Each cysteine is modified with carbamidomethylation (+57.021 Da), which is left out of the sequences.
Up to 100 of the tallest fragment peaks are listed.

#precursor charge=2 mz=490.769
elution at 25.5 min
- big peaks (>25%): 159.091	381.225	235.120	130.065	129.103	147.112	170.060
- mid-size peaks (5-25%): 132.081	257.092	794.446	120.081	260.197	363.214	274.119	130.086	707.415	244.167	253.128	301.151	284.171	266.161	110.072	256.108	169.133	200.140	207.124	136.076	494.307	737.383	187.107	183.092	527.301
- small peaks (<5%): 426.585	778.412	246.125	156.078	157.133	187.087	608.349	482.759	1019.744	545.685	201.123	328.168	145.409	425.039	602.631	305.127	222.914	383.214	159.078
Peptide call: WSVNIPHK
Confidence in the match: confident, 99%
Elemental formula: C46H69N13O11
Matched intensity: 60%
Backbone bonds with an ion: 7 of 7
Fragment assignments: 110.07 Imm-H, 129.10 y1-18, 130.09 y1-17, 147.11 y1, 159.09 Imm-W, 187.11 internal SV, 207.12 internal PH-28, 235.12 internal PH, 246.13 a2, 256.11 b2-18, 266.16 y2-18, 274.12 b2, 284.17 y2, 301.15 internal SVN, 363.21 y3-18, 381.23 y3, 494.31 y4, 608.35 y5, 707.42 y6, 794.45 y7

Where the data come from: Origin (species): Salmo salar. Experimental condition: material: blood serum. Proteolytic enzyme: trypsin. Fragmentation: HCD; instrument: Q Exactive.